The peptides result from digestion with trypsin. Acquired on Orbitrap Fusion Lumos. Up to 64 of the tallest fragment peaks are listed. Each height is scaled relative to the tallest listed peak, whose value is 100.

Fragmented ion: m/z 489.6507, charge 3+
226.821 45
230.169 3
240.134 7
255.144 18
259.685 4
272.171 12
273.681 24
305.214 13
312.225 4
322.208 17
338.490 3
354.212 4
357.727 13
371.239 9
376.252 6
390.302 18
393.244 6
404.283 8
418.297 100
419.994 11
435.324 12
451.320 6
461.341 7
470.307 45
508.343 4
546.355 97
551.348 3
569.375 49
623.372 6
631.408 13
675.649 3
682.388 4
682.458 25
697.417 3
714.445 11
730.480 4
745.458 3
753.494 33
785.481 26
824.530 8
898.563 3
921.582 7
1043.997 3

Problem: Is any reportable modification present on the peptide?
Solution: Yes, as follows: a TMTpro tag on the N-terminus.

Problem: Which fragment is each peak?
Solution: 272.171 [y2 +PR], 371.239 [y3 +V], 470.307 [y4 +V], 569.375 [y5 +V], 682.458 [y6 +I], 753.494 [y7 +A], 824.530 [y8 +A], 921.582 [y9 +P], 418.297 [b1 +(tmtpro)-I], 546.355 [b2 +Q], 714.445 [b4 +PA], 785.481 [b5 +A], 898.563 [b6 +I], 255.144 [y2-NH3], 354.212 [y3-NH3], 697.417 [b4-NH3], 390.302 [a1], 240.134 [int. PAA], 312.225 [int. IVV], 305.214 [tag ion]

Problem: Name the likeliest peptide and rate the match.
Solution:
- (tmtpro)-IQPAAIVVVPR (prob. 0.99)

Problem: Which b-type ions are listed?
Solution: b1, b2, b4, b5 and b6.